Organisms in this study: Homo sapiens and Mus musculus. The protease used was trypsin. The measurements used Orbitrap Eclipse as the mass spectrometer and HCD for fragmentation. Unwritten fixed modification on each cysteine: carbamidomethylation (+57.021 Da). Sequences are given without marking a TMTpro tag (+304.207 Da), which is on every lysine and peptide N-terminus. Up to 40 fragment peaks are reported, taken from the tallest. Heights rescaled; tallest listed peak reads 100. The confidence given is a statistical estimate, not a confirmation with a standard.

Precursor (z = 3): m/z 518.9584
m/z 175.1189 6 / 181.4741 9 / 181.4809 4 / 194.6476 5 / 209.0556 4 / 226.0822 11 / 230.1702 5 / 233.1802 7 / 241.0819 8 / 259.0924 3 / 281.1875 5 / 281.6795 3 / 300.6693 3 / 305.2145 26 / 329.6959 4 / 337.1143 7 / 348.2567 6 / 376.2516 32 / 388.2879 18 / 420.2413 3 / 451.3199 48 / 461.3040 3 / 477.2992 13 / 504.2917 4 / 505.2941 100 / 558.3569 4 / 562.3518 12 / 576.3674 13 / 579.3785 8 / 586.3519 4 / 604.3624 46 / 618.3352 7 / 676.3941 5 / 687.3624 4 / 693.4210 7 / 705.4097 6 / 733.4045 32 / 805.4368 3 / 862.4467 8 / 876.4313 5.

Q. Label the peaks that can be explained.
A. y1 +K at 451.3199, y2 +Q at 579.3785, y3 +N at 693.4210, b1 +A at 376.2516, b2 +E at 505.2941, b3 +V at 604.3624, b4 +E at 733.4045, b5 +E at 862.4467, y2-NH3 at 562.3518, y2-NH3++ at 281.6795, y3-NH3 at 676.3941, y4-NH3 at 805.4368, b3-H2O at 586.3519, a1 at 348.2567, a2 at 477.2992, a3 at 576.3674, a4 at 705.4097, internal EE-H2O at 241.0819, internal EE at 259.0924, tag ion at 305.2145

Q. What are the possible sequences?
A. AEVEENQK (near certain)